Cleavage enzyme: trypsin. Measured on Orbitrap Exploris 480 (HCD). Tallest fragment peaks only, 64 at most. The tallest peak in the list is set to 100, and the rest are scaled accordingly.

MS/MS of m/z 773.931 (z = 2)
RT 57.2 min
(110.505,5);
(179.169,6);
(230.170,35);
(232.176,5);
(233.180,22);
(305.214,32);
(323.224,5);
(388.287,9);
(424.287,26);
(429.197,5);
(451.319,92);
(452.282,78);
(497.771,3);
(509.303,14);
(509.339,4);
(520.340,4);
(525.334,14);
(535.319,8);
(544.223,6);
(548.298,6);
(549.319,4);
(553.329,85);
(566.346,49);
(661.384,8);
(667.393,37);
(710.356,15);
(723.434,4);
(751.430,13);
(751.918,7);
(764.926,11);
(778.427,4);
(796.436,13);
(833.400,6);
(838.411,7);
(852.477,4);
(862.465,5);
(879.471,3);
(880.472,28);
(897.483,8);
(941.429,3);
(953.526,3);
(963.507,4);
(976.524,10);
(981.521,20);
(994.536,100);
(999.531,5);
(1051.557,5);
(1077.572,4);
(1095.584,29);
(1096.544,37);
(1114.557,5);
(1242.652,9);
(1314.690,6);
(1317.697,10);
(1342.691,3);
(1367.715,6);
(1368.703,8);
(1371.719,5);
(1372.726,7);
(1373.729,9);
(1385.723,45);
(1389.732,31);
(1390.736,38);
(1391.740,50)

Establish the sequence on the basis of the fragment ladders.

Precursor m/z 773.931, charge 2+, neutral mass 1545.847 Da.

y fragments, read from the C-terminus, starting with one water and one proton (19.018):
y1 451.319: +432.301 = K(+304.21)
y2 566.346: +115.027 = possibly D
y3 667.393: +101.047 = T
y4 796.436: +129.043 = E
y5 897.483: +101.047 = T
y6 994.536: +97.053 = P
y7 1095.584: +101.048 = T
Subtract the last y ion from the whole peptide (MH+): 451.27 = F with the terminal +304.21

From the N-terminus, the b series, with one proton (1.007) as its origin:
b1 452.282: +451.275 = F with the terminal +304.21
b2 553.329: +101.047 = T
b4 751.430: +198.101 = a gap that could be P + T
b5 880.472: +129.042 = E
b6 981.521: +101.049 = T
b7 1096.544: +115.023 = possibly D
MH+ less water exceeds the last b ion by 432.30, corresponding to K(+304.21)

Combined: [TMTpro]-FTPTET(115.023 Da)K[TMTpro]. These steps give only the mass of each gap.

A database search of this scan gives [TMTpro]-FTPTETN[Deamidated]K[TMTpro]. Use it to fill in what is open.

Gap 115.023 -> N[Deamidated] (115.027)
Its calculated mass is 1545.854 Da, and the precursor gives 1545.847.

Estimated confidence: 99%
Peak annotations:
| m/z | ion |
|---|---|
| 994.536 | y6+ |
| 451.319 | y1+ |
| 553.329 | b2+ |
| 452.282 | b1+ |
| 566.346 | y2+ |
| 667.393 | y3+ |
| 1096.544 | b7+ |
| 305.214 | cleaved tag |
| 1095.584 | y7+ |
| 880.472 | b5+ |
| 424.287 | a1+ |
| 981.521 | b6+ |
| 525.334 | a2+ |
| 751.430 | b4+ |
| 796.436 | y4+ |
| 764.926 | p-H2O++ |
| 976.524 | y6-H2O+ |
| 897.483 | y5+ |
| 535.319 | b2-H2O+ |
| 548.298 | y7++ |
| 544.223 | int PTETN[Deamidated] |
| 862.465 | b5-H2O+ |
| 429.197 | int TPTE |
| 1077.572 | y7-H2O+ |
| 963.507 | b6-H2O+ |
| 852.477 | a5+ |
| 778.427 | y4-H2O+ |
| 723.434 | a4+ |
| 549.319 | y2-NH3+ |
| 879.471 | y5-H2O+ |
| 953.526 | a6+ |
| 497.771 | y6++ |